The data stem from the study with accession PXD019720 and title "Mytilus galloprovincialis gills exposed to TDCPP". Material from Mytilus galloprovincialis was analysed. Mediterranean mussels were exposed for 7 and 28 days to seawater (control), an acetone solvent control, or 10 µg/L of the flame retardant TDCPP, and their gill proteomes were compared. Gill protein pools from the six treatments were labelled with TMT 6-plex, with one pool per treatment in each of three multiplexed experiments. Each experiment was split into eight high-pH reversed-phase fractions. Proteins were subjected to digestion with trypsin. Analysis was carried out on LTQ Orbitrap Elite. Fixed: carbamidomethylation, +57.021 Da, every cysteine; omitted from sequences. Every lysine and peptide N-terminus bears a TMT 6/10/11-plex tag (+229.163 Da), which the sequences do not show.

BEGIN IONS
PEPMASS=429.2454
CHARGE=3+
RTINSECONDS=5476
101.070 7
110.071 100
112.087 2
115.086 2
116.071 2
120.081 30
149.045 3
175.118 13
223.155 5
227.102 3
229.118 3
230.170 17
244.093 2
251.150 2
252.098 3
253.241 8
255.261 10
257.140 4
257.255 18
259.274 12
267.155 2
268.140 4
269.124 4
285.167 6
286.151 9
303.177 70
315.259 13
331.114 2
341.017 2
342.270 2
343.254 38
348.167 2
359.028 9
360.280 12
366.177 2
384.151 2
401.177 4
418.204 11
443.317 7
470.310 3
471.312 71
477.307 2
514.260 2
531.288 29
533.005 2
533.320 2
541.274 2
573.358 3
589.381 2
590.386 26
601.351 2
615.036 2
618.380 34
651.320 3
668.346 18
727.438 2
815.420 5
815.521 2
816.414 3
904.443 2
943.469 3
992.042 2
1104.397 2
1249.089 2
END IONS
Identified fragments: 175.118 y1 +R, 303.177 y2 +Q, 418.204 y3 +D, 531.288 y4 +L, 668.346 y5 +H, 815.420 y6 +F, 943.469 y7 +Q, 343.254 b1 +I, 471.312 b2 +Q, 618.380 b3 +F, 285.167 y2-H2O, 286.151 y2-NH3, 401.177 y3-NH3, 514.260 y4-NH3, 257.140 y4-H2O 2+, 651.320 y5-NH3, 601.351 b3-NH3, 315.259 a1, 443.317 a2, 590.386 a3, 223.155 internal HL-CO, 229.118 internal LD, 244.093 internal DQ, 251.150 internal HL, 366.177 internal HLD, 101.070 imm Q, 110.071 imm H, 112.087 imm R-NH3, 120.081 imm F, 230.170 cleaved tag
Proposed peptide: IQFHLDQR
Probability correct: 99%
Also possible: none in contention
Modifications: only the fixed ones; Chemical formula: C55[13C]4H93N16[15N]O15; Share of listed intensity explained: 80%; Cleavages seen: 7 of 7; Source protein: Beta/gamma crystallin 'Greek key' domain-containing protein (MGAL_10B016810, A0A8B6BM26); Residues: 205-212; Measured neutral mass: 1284.714 Da; Order not fixed by the main ion series: none